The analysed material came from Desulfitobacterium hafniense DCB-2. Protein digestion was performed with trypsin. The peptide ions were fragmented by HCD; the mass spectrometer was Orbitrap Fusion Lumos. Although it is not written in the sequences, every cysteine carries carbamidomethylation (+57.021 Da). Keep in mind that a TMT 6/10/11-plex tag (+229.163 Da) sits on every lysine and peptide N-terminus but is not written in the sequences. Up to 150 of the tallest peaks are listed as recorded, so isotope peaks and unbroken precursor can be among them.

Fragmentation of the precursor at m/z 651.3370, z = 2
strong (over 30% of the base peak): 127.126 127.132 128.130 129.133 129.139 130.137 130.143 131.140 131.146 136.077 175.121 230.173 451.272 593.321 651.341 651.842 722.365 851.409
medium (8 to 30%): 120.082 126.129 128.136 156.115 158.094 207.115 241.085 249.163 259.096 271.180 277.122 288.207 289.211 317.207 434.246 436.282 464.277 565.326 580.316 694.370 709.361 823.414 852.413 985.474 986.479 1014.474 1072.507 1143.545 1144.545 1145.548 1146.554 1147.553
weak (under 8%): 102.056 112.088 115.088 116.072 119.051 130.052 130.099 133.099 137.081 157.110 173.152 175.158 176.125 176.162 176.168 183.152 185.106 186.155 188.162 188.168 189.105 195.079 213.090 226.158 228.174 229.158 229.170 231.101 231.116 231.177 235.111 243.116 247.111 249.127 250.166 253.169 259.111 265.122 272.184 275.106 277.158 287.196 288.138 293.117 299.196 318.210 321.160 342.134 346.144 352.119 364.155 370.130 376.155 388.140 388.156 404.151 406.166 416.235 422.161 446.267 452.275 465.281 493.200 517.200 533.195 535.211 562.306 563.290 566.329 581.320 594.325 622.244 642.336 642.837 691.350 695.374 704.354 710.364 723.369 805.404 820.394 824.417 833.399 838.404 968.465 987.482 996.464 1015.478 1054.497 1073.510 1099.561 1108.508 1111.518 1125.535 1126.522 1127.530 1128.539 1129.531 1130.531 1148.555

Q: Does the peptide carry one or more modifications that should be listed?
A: No.

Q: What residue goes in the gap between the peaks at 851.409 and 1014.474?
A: It works out to 163.065, which fits tyrosine (Y) (residue mass 163.063).

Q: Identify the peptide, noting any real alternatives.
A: SFEEEYLR
Chance of being right: 99%
Other possibilities: -

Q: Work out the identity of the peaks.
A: 102.056 (imm(E)), 112.088 (imm(R-NH3)), 120.082 (imm(F)), 126.129 (reporter ion), 127.126 (reporter ion), 127.132 (reporter ion), 128.130 (reporter ion), 128.136 (reporter ion), 129.133 (reporter ion), 129.139 (reporter ion), 130.137 (reporter ion), 130.143 (reporter ion), 131.140 (reporter ion), 131.146 (reporter ion), 136.077 (imm(Y)), 137.081 (imm(Y) M+1), 157.110 (y1-H2O), 158.094 (y1-NH3), 175.121 (y1), 176.125 (y1 M+1), 230.173 (intact tag), 231.101 (EE-CO internal), 231.177 (intact tag M+1), 241.085 (EE-H2O internal), 249.127 (FE-CO internal), 249.163 (YL-CO internal), 250.166 (YL-CO internal M+1), 259.096 (EE internal), 259.111 (FE-H2O internal), 265.122 (EY-CO internal), 271.180 (y2-NH3), 272.184 (y2-NH3 M+1), 275.106 (EY-H2O internal), 277.122 (FE internal), 277.158 (YL internal), 288.207 (y2), 289.211 (a1), 293.117 (EY internal), 317.207 (b1), 318.210 (b1 M+1), 370.130 (EEE-H2O internal), 388.140 (EEE internal), 388.156 (FEE-H2O internal), 404.151 (EEY-H2O internal), 406.166 (FEE internal), 422.161 (EEY internal), 434.246 (y3-NH3), 436.282 (a2), 446.267 (b2-H2O), 451.272 (y3), 452.275 (y3 M+1), 464.277 (b2), 465.281 (b2 M+1), 535.211 (FEEE internal), 562.306 (y4-H2O), 563.290 (y4-NH3), 565.326 (a3), 566.329 (a3 M+1), 580.316 (y4), 581.320 (y4 M+1), 593.321 (b3), 594.325 (b3 M+1), 642.336 (precursor-H2O(2+)), 642.837 (precursor-H2O(2+) M+1), 651.341 (precursor(2+)), 651.842 (precursor(2+) M+1), 691.350 (y5-H2O), 694.370 (a4), 695.374 (a4 M+1), 704.354 (b4-H2O), 709.361 (y5), 710.364 (y5 M+1), 722.365 (b4), 723.369 (b4 M+1), 820.394 (y6-H2O), 823.414 (a5), 824.417 (a5 M+1), 833.399 (b5-H2O), 838.404 (y6), 851.409 (b5), 852.413 (b5 M+1), 985.474 (y7), 986.479 (a6), 987.482 (a6 M+1), 996.464 (b6-H2O), 1014.474 (b6), 1015.478 (b6 M+1)